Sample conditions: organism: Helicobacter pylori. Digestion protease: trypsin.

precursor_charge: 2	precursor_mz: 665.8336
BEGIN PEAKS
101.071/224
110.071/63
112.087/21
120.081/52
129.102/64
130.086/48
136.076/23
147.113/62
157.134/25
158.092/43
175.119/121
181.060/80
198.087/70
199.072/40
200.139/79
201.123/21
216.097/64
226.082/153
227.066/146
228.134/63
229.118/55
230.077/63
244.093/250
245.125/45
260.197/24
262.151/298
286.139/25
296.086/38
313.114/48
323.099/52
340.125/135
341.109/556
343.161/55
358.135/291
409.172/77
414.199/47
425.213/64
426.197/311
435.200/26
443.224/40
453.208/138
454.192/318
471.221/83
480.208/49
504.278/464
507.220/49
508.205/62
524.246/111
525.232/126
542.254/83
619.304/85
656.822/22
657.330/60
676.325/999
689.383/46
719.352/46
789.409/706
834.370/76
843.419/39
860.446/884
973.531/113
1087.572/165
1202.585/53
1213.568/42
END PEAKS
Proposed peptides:
1. QDNLAIGDLESR [confident]
PTMs: none; Formula: C54H91N17O22; Monoisotopic mass: 1329.6525 Da; Explained intensity: 81%; Bond coverage: 9 of 11; Precursor neutral mass: 1329.653 Da; Residues whose order the peaks leave open: Q1-D2, L9-E10
Ions assigned: 175.119 (y1) | 262.151 (y2) | 504.278 (y4) | 619.304 (y5) | 676.325 (y6) | 789.409 (y7) | 860.446 (y8) | 973.531 (y9) | 1087.572 (y10) | 244.093 (b2) | 358.135 (b3) | 471.221 (b4) | 542.254 (b5) | 158.092 (y1-17) | 245.125 (y2-17) | 843.419 (y8-17) | 226.082 (b2-18) | 227.066 (b2-17) | 340.125 (b3-18) | 341.109 (b3-17) | 453.208 (b4-18) | 454.192 (b4-17) | 524.246 (b5-18) | 525.232 (b5-17) | 101.071 (a1) | 216.097 (a2) | 443.224 (a4) | 656.822 (precursor-18^2) | 200.139 (internal-NL-28) | 201.123 (internal-DL-28) | 228.134 (internal-NL) | 229.118 (internal-DL) | 230.077 (internal-DN) | 286.139 (internal-IGD) | 343.161 (internal-DNL) | 414.199 (internal-DNLA) | 112.087 (imm(R-17))